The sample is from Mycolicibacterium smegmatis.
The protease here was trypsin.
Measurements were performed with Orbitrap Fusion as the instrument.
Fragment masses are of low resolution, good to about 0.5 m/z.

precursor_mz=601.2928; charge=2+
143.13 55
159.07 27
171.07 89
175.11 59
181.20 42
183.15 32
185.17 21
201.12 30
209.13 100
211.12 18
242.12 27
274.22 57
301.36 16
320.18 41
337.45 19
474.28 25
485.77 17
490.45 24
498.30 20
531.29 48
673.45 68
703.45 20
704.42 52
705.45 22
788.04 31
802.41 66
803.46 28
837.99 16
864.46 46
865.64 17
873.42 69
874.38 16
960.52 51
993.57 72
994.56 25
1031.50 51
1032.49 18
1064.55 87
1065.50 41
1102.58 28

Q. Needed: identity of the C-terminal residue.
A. R, that is, arginine.

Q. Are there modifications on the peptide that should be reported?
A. Yes, the peptide carries carbamidomethylation on C4.

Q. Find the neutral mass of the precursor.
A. 1200.571 Da; that is (m/z − 1.00728) times 2.

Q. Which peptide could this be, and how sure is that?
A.
1. HAEC[+57.0215]PVVAYR (0.99)

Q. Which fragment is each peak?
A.
175.11  y(1)
181.20  a(2)
209.13  b(2)
320.18  b(3)-H2O or y(2)-H2O
498.30  b(4)
704.42  y(6)
705.45  y(6) 13C
864.46  y(7)
865.64  y(7) 13C
993.57  y(8)
994.56  y(8) 13C
1064.55  y(9)
1065.50  y(9) 13C

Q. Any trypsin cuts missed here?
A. No, none.